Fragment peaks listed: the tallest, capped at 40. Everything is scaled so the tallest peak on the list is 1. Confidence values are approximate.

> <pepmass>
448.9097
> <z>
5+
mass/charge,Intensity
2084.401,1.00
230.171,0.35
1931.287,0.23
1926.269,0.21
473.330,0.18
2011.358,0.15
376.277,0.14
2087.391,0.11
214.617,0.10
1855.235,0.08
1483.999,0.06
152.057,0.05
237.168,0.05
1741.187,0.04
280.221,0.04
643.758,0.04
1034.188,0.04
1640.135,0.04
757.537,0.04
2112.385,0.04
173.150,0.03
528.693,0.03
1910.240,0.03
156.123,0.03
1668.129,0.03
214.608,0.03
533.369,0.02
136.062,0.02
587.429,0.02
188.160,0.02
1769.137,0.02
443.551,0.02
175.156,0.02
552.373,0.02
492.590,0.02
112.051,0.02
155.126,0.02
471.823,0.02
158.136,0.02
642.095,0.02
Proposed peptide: (+229.16)-AVK(+229.16)APGAK(+229.16)K(+229.16)PK(+229.16)
Reliability: 90%
Alternative assignments: none
Chemical formula: C90[13C]20H191N20[15N]5O22
Matched intensity: 24%
Bonds covered: 3 of 10
Observed mass: 2239.512 Da
Ions assigned:
376.28: y1
473.33: y2
237.17: y2++
1484.00: y8
757.54: b3
230.17: whole tag

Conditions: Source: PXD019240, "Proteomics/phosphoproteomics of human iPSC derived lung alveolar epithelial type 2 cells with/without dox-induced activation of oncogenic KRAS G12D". The sample derives from Homo sapiens. The proteins underwent trypsin digestion. Instrument used: Q Exactive HF-X. Note that fragments of known charge are reported as if singly charged.